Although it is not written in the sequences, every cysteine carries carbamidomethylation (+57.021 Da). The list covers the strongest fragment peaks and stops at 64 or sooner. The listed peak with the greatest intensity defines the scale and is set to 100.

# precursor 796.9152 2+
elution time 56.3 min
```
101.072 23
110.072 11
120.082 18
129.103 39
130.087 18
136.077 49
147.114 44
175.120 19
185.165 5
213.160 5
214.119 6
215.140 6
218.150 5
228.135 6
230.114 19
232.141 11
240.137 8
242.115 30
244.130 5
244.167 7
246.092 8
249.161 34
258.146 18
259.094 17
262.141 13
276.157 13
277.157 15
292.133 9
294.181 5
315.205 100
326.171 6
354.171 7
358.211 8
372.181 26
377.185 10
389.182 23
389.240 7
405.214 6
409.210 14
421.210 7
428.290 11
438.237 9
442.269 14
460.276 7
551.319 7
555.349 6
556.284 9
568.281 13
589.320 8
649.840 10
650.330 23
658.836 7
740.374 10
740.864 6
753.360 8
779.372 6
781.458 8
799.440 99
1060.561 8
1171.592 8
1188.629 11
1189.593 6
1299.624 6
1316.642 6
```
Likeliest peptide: LYQQDDKIEALEK
Confidence: 99%
Theoretical neutral mass: 1591.8094 Da
Explained intensity: 38%
Cleavages seen: 9 of 12
Protein's organism: Candida albicans
Residues whose order the peaks leave open: D5-I8
Peak labels:
ion	m/z
imm. Q	101.07
y1-H2O	129.10
y1-NH3	130.09
imm. Y	136.08
y1	147.11
a2	249.16
y2-H2O	258.15
y2	276.16
b2	277.16
y3	389.24
b3	405.21
y4-H2O	442.27
y4	460.28
y5	589.32
y11-H2O 2+	649.84
b11-H2O 2+	650.33
y11 2+	658.84
y12 2+	740.37
y9	1060.56
y10-NH3	1171.59
y10	1188.63
y11-NH3	1299.62

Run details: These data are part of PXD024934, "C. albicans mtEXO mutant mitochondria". The origin of the sample is Candida albicans. Experimental condition: material: isolated mitochondria; extract: FASP trypsin digest. Digestion enzyme: trypsin. Spectra from LTQ Orbitrap Elite, fragmentation method HCD.